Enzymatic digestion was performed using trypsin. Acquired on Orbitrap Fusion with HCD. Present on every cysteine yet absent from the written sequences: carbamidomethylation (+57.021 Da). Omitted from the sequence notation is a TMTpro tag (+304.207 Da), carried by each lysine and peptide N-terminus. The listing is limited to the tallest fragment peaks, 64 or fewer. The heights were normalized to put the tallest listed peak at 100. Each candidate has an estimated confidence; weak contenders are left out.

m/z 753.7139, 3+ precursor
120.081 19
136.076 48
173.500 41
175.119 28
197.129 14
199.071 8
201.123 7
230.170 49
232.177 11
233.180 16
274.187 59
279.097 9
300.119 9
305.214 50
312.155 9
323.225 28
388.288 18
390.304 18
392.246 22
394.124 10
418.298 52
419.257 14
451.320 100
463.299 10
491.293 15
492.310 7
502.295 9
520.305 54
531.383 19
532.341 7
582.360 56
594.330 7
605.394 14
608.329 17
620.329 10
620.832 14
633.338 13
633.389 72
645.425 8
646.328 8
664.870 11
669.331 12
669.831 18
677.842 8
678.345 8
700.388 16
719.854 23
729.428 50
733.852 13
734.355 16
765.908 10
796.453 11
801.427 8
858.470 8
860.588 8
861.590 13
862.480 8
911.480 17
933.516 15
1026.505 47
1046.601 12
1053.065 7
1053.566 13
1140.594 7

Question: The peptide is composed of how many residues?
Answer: It has 13 residues.

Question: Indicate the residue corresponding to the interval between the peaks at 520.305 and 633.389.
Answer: The interval measures 113.084 and matches leucine or isoleucine (L/I), residue mass 113.084.

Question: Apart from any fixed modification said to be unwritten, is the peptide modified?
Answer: Yes, specifically oxidation on M8.

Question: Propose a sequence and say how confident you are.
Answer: SQLYDDLM(ox)DEFMK
Confidence: probable

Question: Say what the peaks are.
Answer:
  451.320 y1+
  633.389 b3+
  582.360 y2+
  520.305 b2+
  305.214 intact tag
  729.428 y3+
  136.076 imm Y
  1026.505 b6+
  392.246 b1+
  120.081 imm F
  911.480 b5+
  605.394 a3+
  796.453 b4+
  394.124 internal YDD
  502.295 b2-H2O+
  858.470 y4+
  492.310 a2+

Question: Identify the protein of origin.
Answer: Malic enzyme (Me2, A0A0G2K502), residues 242 to 254.